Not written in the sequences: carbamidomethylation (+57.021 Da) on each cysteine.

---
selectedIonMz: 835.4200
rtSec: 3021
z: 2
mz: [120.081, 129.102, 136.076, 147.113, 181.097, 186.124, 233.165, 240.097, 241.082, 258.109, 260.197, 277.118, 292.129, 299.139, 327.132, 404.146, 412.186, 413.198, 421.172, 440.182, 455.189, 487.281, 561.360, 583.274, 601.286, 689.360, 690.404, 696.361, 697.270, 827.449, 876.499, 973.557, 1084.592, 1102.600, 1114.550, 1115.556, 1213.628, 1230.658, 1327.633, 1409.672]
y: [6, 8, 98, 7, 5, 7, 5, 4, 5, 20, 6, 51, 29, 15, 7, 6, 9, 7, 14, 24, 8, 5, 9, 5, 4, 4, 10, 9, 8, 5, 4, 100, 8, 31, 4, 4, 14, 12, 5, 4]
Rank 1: (+42.01)-AYYQEPSVETSIIK
Est. probability: 99%
Modifications: acetylation on the N-terminus; Formula: C76H116N16O26; Theoretical neutral mass: 1668.8247 Da; Cleavages seen: 9 of 13; Taxon: Homo sapiens; Observed mass: 1668.825 Da
Ions assigned: 973.557: y9, 136.076: immonium Y, 277.118: b2, 1102.600: y10, 292.129: internal YQ, 440.182: b3, 258.109: internal QE, 299.139: internal YY-CO, 1213.628: y11-NH3, 421.172: internal YQE, 1230.658: y11, 690.404: y6, 561.360: y5, 412.186: a3, 129.102: y1-H2O, 1084.592: y10-H2O, 147.113: y1, 327.132: internal YY, 260.197: y2, 487.281: y9^2+, 240.097: internal QE-H2O, 601.286: internal PSVETS, 876.499: y8

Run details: The sample is from Homo sapiens. Enzymatic digestion was performed using trypsin. For these spectra the fragmentation method was HCD.